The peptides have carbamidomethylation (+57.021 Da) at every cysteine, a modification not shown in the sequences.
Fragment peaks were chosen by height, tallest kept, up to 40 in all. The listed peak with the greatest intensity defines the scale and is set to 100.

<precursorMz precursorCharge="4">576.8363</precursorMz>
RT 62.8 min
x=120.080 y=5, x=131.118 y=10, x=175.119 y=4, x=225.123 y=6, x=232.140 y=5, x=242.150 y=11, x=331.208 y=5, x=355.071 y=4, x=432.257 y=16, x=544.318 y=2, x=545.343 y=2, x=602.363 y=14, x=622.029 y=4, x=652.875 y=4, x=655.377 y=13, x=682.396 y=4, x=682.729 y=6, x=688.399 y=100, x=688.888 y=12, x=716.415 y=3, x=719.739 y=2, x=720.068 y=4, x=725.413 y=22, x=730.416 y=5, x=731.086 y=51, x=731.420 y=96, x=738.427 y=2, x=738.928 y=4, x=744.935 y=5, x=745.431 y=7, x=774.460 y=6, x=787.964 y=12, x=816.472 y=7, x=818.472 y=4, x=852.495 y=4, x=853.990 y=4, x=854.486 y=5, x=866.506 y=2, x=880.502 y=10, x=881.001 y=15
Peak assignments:
imm. F: 120.080
y1: 175.119
b2-17: 225.123
y2: 232.140
b2: 242.150
y3: 331.208
y4: 432.257
y5: 545.343
y6: 602.363
y12^2: 652.875
y18^3: 655.377
y13^2: 688.399
y7: 730.416
y20^3: 731.086
y20^3+i: 731.420
b13^2: 738.427
y14^2: 744.935
y14^2+i: 745.431
b14^2: 787.964
b7: 816.472
y15^2: 818.472
y16^2: 853.990
y16^2+i: 854.486
b16^2: 880.502
b16^2+i: 881.001
Likeliest peptide: IQVTRAFIAARTFVQGLTVGR (very high)
Elemental formula: C104H174N32O27
Explained intensity: 82%
Organism: Homo sapiens
Neutral mass: 2303.316 Da

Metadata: The sample was taken from Homo sapiens. Digestion of the proteins employed trypsin. Note that fragmentation was by HCD.